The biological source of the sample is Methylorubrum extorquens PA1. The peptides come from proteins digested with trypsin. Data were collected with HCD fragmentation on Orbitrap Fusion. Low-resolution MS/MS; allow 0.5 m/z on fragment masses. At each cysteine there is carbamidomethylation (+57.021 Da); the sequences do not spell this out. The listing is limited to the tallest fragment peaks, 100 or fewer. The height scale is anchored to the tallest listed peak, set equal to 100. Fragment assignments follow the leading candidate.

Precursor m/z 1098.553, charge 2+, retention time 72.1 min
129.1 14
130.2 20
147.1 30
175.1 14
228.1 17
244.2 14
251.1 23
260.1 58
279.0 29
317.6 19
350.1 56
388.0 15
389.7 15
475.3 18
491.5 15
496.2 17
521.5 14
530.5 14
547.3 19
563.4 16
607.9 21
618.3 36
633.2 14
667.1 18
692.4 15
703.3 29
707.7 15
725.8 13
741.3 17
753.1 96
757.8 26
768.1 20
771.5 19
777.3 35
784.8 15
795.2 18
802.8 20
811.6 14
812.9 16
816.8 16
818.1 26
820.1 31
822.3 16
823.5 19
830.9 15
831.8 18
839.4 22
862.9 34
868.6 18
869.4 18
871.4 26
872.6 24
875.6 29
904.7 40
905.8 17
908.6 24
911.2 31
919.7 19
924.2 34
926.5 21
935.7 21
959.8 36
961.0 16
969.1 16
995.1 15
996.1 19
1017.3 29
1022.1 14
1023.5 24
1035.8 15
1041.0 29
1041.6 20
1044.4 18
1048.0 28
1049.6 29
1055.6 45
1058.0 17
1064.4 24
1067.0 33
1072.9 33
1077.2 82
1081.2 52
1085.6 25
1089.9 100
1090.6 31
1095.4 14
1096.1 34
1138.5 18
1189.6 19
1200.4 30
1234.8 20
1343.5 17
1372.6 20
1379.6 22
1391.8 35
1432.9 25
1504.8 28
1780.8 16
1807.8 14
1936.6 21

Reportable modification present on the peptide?
No, there is none to report.

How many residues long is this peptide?
19 residues long.

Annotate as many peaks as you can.
y(1)+ +K = 147.1; y(2)+ +L = 260.1; y(6)+ = 777.3; y(12)+ = 1391.8; y(13)+ +L = 1504.8; y(13)++ = 753.1; y(16)++ +VQD = 924.2; y(17)++ +A = 959.8; y(18)++ +Y = 1041.0; b(2)+ +DY = 279.0; b(3)+ +A = 350.1; b(6)+ +VQD = 692.4; b(11)+ = 1189.6; b(16)+ = 1807.8; b(16)++ = 904.7; b(17)++ +E = 969.1; y(1)-H2O+ = 129.1; a(2)+ = 251.1; p-H2O++ = 1089.9

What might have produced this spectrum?
DYAVQDLGNGRTEFQIELK [high, 99%]

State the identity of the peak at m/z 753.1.
mz=753.1; ion=y(13)++; description=the last 13 residues (LGNGRTEFQIELK), charge 2+

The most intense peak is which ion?
The annotation at m/z 1089.9 is p-H2O++, which stands for the whole peptide after loss of water.

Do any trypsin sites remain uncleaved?
Uncut after R11; total 1.

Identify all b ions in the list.
b2, b3, b6, b11, b16 and b17.